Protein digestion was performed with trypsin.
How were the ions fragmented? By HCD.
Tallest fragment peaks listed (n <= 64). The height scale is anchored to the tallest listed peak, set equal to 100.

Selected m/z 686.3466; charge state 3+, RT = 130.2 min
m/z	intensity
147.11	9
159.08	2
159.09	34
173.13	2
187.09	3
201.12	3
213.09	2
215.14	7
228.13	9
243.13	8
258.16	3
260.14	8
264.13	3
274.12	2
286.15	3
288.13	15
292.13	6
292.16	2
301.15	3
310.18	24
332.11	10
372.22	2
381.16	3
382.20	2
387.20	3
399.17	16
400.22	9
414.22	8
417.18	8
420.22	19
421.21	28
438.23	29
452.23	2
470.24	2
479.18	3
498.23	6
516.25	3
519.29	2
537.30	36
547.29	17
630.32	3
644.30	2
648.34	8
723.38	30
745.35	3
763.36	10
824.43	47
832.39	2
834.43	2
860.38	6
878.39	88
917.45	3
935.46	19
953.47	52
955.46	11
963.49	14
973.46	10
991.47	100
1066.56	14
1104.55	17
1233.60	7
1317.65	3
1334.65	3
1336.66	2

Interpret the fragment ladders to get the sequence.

Neutral precursor mass: 2056.018 Da, from m/z 686.3466 at charge 3+.

y series read C-terminus first; origin at water plus a proton (19.018):
y1 147.11: +128.09 = K
y2 310.18: +163.07 = Y
y3 438.23: +128.05 = Q
y4 537.30: +99.07 = V
y5 723.38: +186.08 = W
y6 824.43: +101.05 = T
y7 953.47: +129.04 = E
y8 1066.56: +113.09 = L/I
From the final y ion to the whole peptide (MH+): 990.47 = a gap (residues unknown)

For the b series, read from the N-terminus and start from a proton (1.007):
b? 301.15: +300.14 = a gap (residues unknown)
b? 400.22: +99.07 = V
b? 547.29: +147.07 = F
b? 648.34: +101.05 = T
b? 763.36: +115.02 = D
b? 878.39: +115.03 = D
b? 991.47: +113.08 = L/I
b? 1104.55: +113.08 = L/I
b? 1233.60: +129.05 = E
b? 1334.65: +101.05 = T

The steps fix [300.14]VFTDDLLETWVQYK, where a mass stands for residues that they leave open. I and L are not distinguished.

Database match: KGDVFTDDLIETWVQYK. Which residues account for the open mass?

- KGD: calculated 300.143, observed 300.14
The peptide's calculated mass is 2056.015 Da.

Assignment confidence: confident
Assigned peaks:
147.11 y1
310.18 y2
438.23 y3
537.30 y4
723.38 y5
824.43 y6
953.47 y7
1066.56 y8
301.15 b3
400.22 b4
547.29 b5
648.34 b6
763.36 b7
878.39 b8
991.47 b9
1104.55 b10
1233.60 b11
1334.65 b12
292.16 y2-H2O
420.22 y3-H2O
421.21 y3-NH3
519.29 y4-H2O
935.46 y7-H2O
630.32 b6-H2O
745.35 b7-H2O
860.38 b8-H2O
973.46 b9-H2O
372.22 a4
215.14 IE-CO internal
228.13 VQ internal
243.13 IE internal
258.16 WV-CO internal
260.14 TW-CO internal
264.13 QY-CO internal
286.15 WV internal
288.13 TW internal
292.13 QY internal
332.11 TDD internal
387.20 TWV internal
399.17 ETW-H2O internal
414.22 WVQ internal
417.18 ETW internal
479.18 FTDD internal
159.09 immonium W